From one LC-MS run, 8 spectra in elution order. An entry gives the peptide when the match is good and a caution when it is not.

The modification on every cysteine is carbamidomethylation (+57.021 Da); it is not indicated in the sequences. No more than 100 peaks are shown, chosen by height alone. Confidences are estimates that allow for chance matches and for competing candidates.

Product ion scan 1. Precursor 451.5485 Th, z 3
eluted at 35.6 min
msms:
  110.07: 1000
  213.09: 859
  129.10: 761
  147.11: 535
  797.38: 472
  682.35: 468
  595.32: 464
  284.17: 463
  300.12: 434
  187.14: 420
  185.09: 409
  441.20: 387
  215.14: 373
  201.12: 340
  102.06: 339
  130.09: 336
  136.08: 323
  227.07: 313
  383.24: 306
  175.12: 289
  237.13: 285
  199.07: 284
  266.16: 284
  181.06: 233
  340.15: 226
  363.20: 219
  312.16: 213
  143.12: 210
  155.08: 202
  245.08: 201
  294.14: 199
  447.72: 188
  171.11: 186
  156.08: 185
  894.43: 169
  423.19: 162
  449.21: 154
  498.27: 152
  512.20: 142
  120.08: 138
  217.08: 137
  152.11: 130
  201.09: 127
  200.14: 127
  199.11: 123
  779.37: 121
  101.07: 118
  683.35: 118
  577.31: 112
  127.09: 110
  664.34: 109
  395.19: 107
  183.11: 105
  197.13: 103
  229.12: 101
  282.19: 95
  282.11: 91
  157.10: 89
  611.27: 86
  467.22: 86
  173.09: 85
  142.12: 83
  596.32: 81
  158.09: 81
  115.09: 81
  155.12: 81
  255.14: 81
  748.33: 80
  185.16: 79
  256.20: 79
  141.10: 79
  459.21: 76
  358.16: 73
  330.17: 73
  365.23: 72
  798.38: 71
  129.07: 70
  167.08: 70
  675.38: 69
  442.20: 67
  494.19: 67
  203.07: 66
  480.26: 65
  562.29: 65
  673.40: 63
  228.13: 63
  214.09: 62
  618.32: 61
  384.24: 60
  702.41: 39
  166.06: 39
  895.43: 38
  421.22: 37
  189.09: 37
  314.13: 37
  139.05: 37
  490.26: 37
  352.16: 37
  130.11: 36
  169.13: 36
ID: EN[Deamidated]LTPDSPDVHK
Certainty: 0.98
Annotation: {"110.07": "imm(H)", "129.10": "y1-H2O", "147.11": "y1", "797.38": "y7", "682.35": "y6", "595.32": "y5", "284.17": "y2", "300.12": "int. PDS", "441.20": "b4-H2O", "102.06": "a1", "130.09": "y1-NH3", "227.07": "b2-H2O", "383.24": "y3", "266.16": "y2-H2O", "340.15": "b3-H2O", "312.16": "int. PDV", "245.08": "b2", "447.72": "y8++", "894.43": "y8", "449.21": "int. PDVH", "498.27": "y4", "512.20": "int. PDSPD", "217.08": "a2", "779.37": "y7-H2O", "683.35": "y6 13C", "577.31": "y5-H2O", "664.34": "y6-H2O", "282.11": "int. PDS-H2O", "611.27": "int. PDSPDV", "596.32": "y5 13C", "459.21": "b4", "358.16": "b3", "330.17": "a3", "365.23": "y3-H2O", "798.38": "y7 13C", "442.20": "b4-H2O 13C", "480.26": "y4-H2O", "384.24": "y3 13C", "895.43": "y8 13C", "314.13": "int. TPD", "352.16": "int. DVH", "130.11": "y1-H2O 13C"}

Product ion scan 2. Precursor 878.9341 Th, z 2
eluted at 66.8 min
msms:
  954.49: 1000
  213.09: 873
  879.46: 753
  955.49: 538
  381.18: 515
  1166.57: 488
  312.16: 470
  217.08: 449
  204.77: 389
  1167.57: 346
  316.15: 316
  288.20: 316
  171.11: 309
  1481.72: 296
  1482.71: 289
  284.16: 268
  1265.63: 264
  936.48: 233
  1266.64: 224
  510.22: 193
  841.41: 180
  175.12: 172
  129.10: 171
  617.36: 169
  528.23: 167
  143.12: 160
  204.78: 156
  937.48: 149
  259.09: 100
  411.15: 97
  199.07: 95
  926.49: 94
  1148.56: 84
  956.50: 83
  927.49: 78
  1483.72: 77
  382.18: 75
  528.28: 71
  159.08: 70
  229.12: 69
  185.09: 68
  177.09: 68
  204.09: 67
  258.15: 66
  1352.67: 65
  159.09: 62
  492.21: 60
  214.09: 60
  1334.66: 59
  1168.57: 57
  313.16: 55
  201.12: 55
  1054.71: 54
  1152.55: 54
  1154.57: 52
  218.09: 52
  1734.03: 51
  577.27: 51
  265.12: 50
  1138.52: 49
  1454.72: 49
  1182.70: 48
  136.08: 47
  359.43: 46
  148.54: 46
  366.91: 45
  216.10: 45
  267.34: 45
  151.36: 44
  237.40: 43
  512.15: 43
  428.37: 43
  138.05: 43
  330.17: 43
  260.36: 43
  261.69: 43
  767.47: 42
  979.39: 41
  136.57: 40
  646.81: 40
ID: EELRPESLPDVSEVAS
Certainty: 0.99
Annotation: {"954.49": "b8", "955.49": "b8 13C", "1166.57": "b10", "312.16": "int. PDV", "1167.57": "b10 13C", "316.15": "int. VSE", "1481.72": "b13", "1482.71": "b13 13C", "1265.63": "b11", "936.48": "b8-H2O", "1266.64": "b11 13C", "841.41": "b7", "528.23": "int. PDVSE", "937.48": "b8-H2O 13C", "259.09": "b2", "926.49": "a8", "1148.56": "b10-H2O", "956.50": "b8 13C2", "927.49": "a8 13C", "1483.72": "b13 13C2", "528.28": "b4", "159.08": "y2-H2O", "177.09": "y2", "258.15": "y3-H2O", "1352.67": "b12", "1334.66": "b12-H2O", "1168.57": "b10 13C2", "313.16": "int. PDV 13C", "330.17": "int. ESL"}

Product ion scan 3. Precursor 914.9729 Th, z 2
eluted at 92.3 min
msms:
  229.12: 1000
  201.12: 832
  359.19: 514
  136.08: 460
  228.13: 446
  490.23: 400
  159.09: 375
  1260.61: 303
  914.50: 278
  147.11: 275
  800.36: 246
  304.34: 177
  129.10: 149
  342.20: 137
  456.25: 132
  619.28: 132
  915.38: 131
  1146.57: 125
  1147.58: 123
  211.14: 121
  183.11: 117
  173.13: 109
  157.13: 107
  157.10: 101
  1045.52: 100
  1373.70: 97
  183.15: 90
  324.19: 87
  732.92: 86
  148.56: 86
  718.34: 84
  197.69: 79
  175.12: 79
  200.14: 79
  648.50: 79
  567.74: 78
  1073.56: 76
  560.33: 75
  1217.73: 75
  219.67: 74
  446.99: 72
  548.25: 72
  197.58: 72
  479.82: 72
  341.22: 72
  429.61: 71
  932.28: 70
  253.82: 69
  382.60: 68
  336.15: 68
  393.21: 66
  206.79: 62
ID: DLLNLNTDVIVEMPDK
Certainty: 0.99
Annotation: {"229.12": "b2", "201.12": "a2", "359.19": "y3", "228.13": "int. LN", "490.23": "y4", "1260.61": "y11", "147.11": "y1", "129.10": "y1-H2O", "342.20": "b3", "456.25": "b4", "619.28": "y5", "1146.57": "y10", "1147.58": "y10 13C", "1045.52": "y9", "1373.70": "y12", "324.19": "b3-H2O", "718.34": "y6", "200.14": "int. LN-CO", "341.22": "int. LLN"}

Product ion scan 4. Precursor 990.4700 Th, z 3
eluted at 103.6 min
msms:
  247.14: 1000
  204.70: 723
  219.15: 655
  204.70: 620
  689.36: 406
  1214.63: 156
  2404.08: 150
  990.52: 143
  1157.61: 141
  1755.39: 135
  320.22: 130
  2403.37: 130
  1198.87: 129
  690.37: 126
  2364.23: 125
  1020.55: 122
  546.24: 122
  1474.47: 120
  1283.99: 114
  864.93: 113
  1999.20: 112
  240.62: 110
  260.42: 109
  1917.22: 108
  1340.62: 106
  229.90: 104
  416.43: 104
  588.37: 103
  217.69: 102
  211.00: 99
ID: FVVN[Deamidated]DEDMFGEPNFIGHAIFPMNSLK
Certainty: 0.25
Lower-ranked matches: FVVNDEDMFGEPN[Deamidated]FIGHAIFPMNSLK - 0.20; FVVNDEDMFGEPNFIGHAIFPMNSLK via the M+1 peak - 0.15
The extra dalton could be deamidation or an isotope peak.
Annotation, assuming the first: {"247.14": "b2", "219.15": "a2", "689.36": "y6", "1214.63": "y11", "1157.61": "y10", "690.37": "y6 13C", "1020.55": "y9"}

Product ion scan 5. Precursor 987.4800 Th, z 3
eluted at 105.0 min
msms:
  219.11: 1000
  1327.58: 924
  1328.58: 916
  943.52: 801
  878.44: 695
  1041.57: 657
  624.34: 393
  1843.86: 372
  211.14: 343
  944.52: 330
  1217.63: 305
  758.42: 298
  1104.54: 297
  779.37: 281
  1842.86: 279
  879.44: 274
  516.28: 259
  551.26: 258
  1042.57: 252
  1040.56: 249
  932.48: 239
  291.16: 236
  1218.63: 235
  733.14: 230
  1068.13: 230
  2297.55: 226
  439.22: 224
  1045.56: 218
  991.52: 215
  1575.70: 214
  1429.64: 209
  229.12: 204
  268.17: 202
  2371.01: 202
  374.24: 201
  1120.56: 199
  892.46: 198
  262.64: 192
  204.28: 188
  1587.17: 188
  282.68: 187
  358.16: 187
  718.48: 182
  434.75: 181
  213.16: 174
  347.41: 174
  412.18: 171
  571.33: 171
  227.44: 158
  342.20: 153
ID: FALGWNDISIPGLFTPECTTDGKYEK via the M+1 peak
Certainty: 0.90
Annotation: {"219.11": "b2", "1327.58": "y11", "1328.58": "y11 13C", "624.34": "y5", "1843.86": "y16 13C", "1842.86": "y16", "516.28": "int. PGLFT", "439.22": "y3", "1575.70": "y13", "268.17": "int. IPG"}

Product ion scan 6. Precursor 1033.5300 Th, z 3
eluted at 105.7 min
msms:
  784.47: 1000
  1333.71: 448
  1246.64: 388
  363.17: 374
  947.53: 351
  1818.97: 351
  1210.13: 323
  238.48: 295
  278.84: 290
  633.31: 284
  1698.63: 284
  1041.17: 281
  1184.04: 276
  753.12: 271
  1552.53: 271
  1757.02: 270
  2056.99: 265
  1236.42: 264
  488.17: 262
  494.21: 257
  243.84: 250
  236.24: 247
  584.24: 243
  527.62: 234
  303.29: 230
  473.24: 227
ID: FSQMLAPVFEQASDIVKEEYPSGVVLGR via the M+2 peak
Certainty: 0.90
Annotation: {"784.47": "y8", "1333.71": "y12", "363.17": "b3", "947.53": "y9", "1818.97": "y17", "1210.13": "y22++", "494.21": "b4", "473.24": "int. PVFE"}

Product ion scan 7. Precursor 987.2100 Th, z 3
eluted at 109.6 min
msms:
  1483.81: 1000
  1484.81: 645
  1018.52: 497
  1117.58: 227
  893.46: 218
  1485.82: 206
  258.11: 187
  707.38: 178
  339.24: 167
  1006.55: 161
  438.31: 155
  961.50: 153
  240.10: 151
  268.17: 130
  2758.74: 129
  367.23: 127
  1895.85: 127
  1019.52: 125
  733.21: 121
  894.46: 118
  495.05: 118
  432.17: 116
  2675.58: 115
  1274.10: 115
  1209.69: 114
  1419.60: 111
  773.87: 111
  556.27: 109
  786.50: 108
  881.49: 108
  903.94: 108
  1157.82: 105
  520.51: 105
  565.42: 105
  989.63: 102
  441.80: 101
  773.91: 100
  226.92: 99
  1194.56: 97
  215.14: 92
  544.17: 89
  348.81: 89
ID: TLHNGALWIVEQIPGLVVGSDQTEILR via the M+1 peak
Certainty: 0.90
Annotation: {"1483.81": "y14", "1484.81": "y14 13C", "1018.52": "y9", "1117.58": "y10", "893.46": "b8", "1485.82": "y14 13C2", "258.11": "int. EQ", "707.38": "b7", "1006.55": "b9", "961.50": "y8", "240.10": "int. EQ-H2O", "268.17": "int. IPG", "367.23": "int. PGLV", "1019.52": "y9 13C", "894.46": "b8 13C", "432.17": "int. SDQT", "215.14": "b2"}

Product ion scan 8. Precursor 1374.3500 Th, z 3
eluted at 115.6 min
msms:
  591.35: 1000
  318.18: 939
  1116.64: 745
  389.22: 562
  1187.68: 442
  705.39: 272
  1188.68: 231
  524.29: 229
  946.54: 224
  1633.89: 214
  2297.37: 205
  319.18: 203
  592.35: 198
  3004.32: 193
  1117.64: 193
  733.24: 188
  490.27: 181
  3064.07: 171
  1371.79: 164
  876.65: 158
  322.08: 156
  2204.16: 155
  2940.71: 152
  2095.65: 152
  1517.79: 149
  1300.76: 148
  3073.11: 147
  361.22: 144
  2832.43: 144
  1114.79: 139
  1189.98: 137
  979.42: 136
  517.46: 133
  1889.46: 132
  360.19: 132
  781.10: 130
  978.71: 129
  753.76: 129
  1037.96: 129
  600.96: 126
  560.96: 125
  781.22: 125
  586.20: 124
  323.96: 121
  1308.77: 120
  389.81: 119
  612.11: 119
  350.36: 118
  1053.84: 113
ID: GFLAYTEDQVVSSDFISDTHSSVFDALAGIQLNPTFVK via the M+2 peak
Certainty: 0.90
Annotation: {"591.35": "y5", "318.18": "b3", "1116.64": "y10", "389.22": "b4", "1187.68": "y11", "705.39": "y6", "1188.68": "y11 13C", "946.54": "y8", "1633.89": "y15", "319.18": "b3 13C", "592.35": "y5 13C", "1117.64": "y10 13C", "1371.79": "y13", "1300.76": "y12", "361.22": "a4"}

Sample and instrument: The proteins underwent trypsin digestion. Data acquired on Q Exactive.